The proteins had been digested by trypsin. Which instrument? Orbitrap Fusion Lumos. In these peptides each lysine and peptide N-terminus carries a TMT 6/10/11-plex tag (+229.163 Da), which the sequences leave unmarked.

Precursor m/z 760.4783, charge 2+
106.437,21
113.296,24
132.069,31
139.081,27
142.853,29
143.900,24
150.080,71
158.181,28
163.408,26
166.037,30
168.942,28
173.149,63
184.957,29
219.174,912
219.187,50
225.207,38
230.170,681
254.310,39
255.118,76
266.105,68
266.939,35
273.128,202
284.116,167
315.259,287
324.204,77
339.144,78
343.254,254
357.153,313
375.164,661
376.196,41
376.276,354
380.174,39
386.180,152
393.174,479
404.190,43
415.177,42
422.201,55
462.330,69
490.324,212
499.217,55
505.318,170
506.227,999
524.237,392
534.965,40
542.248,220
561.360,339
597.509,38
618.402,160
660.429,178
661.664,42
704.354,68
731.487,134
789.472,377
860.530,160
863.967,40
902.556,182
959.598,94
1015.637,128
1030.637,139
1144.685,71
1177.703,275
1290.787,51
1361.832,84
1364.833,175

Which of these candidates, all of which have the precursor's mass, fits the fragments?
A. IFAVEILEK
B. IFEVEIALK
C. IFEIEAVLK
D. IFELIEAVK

Candidate A. Totals of matched b and y ions: 16 for A, 6 for B, 6 for C and 6 for D.

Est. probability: 99%
Ion assignments: 230.170: tag ion; 315.259: a1; 343.254: b1; 376.276: y1; 462.330: a2; 490.324: b2; 505.318: y2; 561.360: b3; 618.402: y3; 660.429: b4; 731.487: y4; 789.472: b5; 860.530: y5; 902.556: b6; 959.598: y6; 1015.637: b7; 1030.637: y7; 1144.685: b8; 1177.703: y8